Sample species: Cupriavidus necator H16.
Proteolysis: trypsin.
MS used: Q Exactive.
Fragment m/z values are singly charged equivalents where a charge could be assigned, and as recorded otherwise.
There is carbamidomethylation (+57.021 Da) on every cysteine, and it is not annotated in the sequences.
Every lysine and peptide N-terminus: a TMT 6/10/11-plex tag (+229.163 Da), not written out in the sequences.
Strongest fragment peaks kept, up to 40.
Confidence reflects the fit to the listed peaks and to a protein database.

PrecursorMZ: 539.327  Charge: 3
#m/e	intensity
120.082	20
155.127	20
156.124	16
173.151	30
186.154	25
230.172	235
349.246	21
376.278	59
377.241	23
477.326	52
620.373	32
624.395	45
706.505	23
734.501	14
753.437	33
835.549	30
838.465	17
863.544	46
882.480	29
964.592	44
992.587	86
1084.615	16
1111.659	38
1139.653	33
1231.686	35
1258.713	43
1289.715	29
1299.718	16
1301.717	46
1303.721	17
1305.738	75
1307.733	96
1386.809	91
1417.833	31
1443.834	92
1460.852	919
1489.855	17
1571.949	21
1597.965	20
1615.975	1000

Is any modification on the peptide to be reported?
No, none.

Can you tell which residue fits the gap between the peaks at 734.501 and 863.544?
A difference of 129.043 is observed; it matches glutamate (E), residue mass 129.043.

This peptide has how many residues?
Peptide length = 7 residues.

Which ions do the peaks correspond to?
120.082 is imm F, 230.172 is intact tag, 349.246 is a1, 376.278 is y1, 377.241 is b1, 477.326 is y2, 620.373 is y6(2+), 624.395 is y3, 706.505 is a2, 734.501 is b2, 753.437 is y4, 835.549 is a3, 863.544 is b3, 882.480 is y5, 964.592 is a4, 992.587 is b4, 1111.659 is a5, 1139.653 is b5, 1615.975 is parent

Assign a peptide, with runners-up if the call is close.
FKEEFTK
Assignment confidence: 99%
Runners-up: none

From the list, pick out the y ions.
y1, y2, y3, y4, y5 and y6.

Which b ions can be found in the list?
b1, b2, b3, b4 and b5.

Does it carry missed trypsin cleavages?
Cleavage was missed after K2, for a total of 1.